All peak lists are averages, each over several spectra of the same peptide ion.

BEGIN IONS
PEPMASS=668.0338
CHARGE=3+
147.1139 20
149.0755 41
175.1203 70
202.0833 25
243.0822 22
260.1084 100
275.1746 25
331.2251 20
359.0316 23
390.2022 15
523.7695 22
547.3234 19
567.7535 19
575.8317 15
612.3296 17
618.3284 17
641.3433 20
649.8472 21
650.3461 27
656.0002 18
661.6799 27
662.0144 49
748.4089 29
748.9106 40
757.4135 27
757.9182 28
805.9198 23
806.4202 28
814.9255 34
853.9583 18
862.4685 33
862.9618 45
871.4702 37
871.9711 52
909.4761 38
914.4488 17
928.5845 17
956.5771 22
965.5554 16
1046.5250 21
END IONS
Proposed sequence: RKPTNLFVHGYVTVN[+0.9840]GAK
Confidence: fairly high, 90%
Alternatives: -
Formula: C91H144N26O25; Monoisotopic mass: 2001.0796 Da; Residues whose order the peaks leave open: R1-V8, Y11-T13, G16-A17
Fragment ions:
147.11  y1
275.17  y3
390.20  y4
909.48  y9
1046.53  y10
523.77  y10²⁺
956.58  b8
547.32  b9²⁺
575.83  b10²⁺
757.41  b13²⁺
748.41  b13-H2O²⁺
748.91  b13-NH3²⁺
928.58  a8
757.92  b13²⁺ 13C

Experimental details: This one is from Escherichia coli. The peptide ions were fragmented by HCD.